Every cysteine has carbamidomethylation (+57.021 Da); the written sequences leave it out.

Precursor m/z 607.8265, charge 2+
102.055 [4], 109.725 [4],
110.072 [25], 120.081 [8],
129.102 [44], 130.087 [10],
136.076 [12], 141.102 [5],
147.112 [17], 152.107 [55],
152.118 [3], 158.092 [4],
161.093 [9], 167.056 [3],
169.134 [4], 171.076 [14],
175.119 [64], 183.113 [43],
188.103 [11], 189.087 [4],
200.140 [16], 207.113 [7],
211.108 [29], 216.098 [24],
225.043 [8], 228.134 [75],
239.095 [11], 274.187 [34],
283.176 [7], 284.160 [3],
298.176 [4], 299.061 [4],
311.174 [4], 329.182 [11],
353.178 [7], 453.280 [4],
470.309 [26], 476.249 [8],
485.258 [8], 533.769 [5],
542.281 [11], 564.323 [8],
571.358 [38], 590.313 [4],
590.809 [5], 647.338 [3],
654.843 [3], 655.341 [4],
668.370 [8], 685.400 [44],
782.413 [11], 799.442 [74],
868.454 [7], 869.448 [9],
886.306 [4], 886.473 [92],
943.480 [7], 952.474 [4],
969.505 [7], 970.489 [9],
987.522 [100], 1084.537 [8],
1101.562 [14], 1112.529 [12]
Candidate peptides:
1) LNTSNNTK[Crotonyl]VR (0.99)
PTMs: crotonylation on K8
Formula: C50H87N17O18
Theoretical neutral mass: 1213.6415 Da
Precursor mass error: -2.5 ppm
Share of listed intensity explained: 68%
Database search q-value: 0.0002
Source protein: Endolytic peptidoglycan transglycosylase RlpA (rlpA, Q8XBQ1)
Position in protein: 156-165
Observed mass: 1213.638 Da
Fragment annotation:
- y8, 987.522
- y7, 886.473
- b2, 228.134
- y6, 799.442
- y1, 175.119
- y5, 685.400
- y4, 571.358
- y2, 274.187
- b2-NH3, 211.108
- y3, 470.309
- NT internal, 216.098
- a2, 200.140
- TS-H2O internal, 171.076
- y9, 1101.562
- b3, 329.182
- y9-H2O 2+, 542.281
- y6-NH3, 782.413
- NT-CO internal, 188.103
- y8-NH3, 970.489
- TS-CO internal, 161.093
- y7-NH3, 869.448
- y9-NH3, 1084.537
- y8-H2O 2+, 485.258
- y5-NH3, 668.370
- y8-H2O, 969.505
- y3-NH3, 453.280
- b3-H2O, 311.174
- TK[Crotonyl] internal, 298.176
- TS internal, 189.087
- y1-NH3, 158.092

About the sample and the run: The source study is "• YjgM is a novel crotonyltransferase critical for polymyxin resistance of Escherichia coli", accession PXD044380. organism=Escherichia coli. The sample: material: whole-cell protein; genotype: wild type; extract: crotonyl-lysine peptide enrichment. Proteolysis: trypsin. Instrument used: Q Exactive. Fragmentation used: HCD.